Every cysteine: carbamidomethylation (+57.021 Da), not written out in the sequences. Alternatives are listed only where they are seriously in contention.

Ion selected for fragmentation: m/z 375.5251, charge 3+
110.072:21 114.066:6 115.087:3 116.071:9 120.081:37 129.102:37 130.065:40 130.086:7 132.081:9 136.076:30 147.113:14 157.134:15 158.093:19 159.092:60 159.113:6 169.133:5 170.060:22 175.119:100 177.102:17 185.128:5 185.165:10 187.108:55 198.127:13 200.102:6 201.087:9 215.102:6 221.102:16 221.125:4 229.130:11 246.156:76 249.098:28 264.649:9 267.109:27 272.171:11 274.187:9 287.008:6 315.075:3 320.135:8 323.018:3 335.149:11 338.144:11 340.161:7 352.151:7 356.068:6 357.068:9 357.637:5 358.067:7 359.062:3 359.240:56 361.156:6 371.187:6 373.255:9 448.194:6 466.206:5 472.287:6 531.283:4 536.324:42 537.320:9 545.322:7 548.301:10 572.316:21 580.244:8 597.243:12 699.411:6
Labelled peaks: 175.119 is y1 +R, 246.156 is y2 +A, 359.240 is y3 +I, 545.322 is y4 +W, 267.109 is b2 +EH, 338.144 is b3 +A, 466.206 is b4 +Q, 580.244 is b5 +N, 158.093 is y1-NH3, 229.130 is y2-NH3, 264.649 is y4-NH3(2+), 249.098 is b2-H2O, 320.135 is b3-H2O, 448.194 is b4-H2O, 157.134 is internal IA-CO, 185.128 is internal IA, 200.102 is internal AQ, 110.072 is Imm-H, 159.092 is Imm-W
Sequence: EHAQNWIAR
Posterior probability: 99%
PTMs: none | Molecular formula: C49H73N17O14 | Precursor error: +1.0 ppm | Explained intensity: 45% | Cleavages seen: 7 of 8 | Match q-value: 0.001 | Neutral mass: 1123.553 Da | Residues whose order the peaks leave open: E1-H2

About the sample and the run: Cleaved with trypsin. Spectra were recorded on Q Exactive HF using HCD fragmentation.